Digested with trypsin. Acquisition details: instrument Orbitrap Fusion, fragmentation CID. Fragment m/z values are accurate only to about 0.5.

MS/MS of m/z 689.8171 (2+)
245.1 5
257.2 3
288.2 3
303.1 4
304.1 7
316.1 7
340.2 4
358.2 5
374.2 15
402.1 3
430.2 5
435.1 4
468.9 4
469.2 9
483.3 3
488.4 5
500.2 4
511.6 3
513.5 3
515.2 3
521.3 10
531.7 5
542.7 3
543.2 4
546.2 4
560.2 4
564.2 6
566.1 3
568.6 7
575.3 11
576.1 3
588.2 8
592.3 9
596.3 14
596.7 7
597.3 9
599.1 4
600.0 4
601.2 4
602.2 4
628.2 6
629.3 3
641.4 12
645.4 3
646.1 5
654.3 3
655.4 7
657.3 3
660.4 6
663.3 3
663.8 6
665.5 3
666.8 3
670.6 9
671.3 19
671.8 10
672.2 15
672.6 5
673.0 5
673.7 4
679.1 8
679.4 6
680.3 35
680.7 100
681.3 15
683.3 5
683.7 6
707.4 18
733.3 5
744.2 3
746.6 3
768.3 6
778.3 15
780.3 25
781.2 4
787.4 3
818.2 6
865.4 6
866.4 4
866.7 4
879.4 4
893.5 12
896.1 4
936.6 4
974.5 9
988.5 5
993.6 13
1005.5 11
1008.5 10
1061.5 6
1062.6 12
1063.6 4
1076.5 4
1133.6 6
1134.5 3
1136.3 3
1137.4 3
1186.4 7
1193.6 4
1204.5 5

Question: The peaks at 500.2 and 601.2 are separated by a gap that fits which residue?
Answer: The distance between the peaks is 101.0, which fits the residue mass of threonine (T), 101.0.

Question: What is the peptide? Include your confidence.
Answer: ANAENTADAFAQR
Match probability: 0.99

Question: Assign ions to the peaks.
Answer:
303.1  y2+
374.2  y3+
521.3  y4+
592.3  y5+
707.4  y6+
778.3  y7+
879.4  y8+
993.6  y9+
1193.6  y11+
257.2  b3+
500.2  b5+
601.2  b6+
787.4  b8+
1005.5  b10+
1076.5  b11+
1204.5  b12+
575.3  y5-NH3+
588.2  y11-H2O++
483.3  b5-NH3+
988.5  b10-NH3+
358.2  a4+
680.7  precursor-H2O++